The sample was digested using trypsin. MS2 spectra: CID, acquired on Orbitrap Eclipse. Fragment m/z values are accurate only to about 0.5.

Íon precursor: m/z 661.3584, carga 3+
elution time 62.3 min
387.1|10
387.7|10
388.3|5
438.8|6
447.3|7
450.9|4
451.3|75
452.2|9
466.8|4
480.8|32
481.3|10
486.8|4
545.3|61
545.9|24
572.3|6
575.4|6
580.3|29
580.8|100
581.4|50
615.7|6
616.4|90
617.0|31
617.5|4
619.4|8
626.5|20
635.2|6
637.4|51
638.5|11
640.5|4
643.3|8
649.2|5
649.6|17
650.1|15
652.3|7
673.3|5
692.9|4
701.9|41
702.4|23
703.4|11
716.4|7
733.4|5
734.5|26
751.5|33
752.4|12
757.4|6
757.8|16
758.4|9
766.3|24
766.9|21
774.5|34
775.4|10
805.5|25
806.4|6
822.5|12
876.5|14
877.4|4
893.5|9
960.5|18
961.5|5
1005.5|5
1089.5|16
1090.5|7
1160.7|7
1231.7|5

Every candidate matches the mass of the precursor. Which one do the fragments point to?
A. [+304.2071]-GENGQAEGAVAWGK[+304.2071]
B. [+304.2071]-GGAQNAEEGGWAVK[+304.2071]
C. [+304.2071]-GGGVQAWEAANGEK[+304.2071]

Choose C, [+304.2071]-GGGVQAWEAANGEK[+304.2071].

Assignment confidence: firm, 99%
Marked peaks: 447.3 -> y6++ | 451.3 -> y1 | 452.2 -> y1 13C | 480.8 -> b7++ | 545.3 -> b8++ | 575.4 -> b4 | 580.3 -> y2 | 580.8 -> b9++ | 616.4 -> b10++ | 619.4 -> y3-H2O | 637.4 -> y3 | 638.5 -> y3 13C | 640.5 -> y9++ | 673.3 -> b11++ | 692.9 -> b12-H2O++ | 701.9 -> b12++ | 733.4 -> y4-H2O | 734.5 -> y4-NH3 | 751.5 -> y4 | 752.4 -> y4 13C | 766.3 -> b13++ | 774.5 -> b6 | 775.4 -> b6 13C | 805.5 -> y5-NH3 | 806.4 -> y5-NH3 13C | 822.5 -> y5 | 876.5 -> y6-NH3 | 877.4 -> y6-NH3 13C | 893.5 -> y6 | 960.5 -> b7 | 961.5 -> b7 13C | 1005.5 -> y7-NH3 | 1089.5 -> b8 | 1090.5 -> b8 13C | 1160.7 -> b9 | 1231.7 -> b10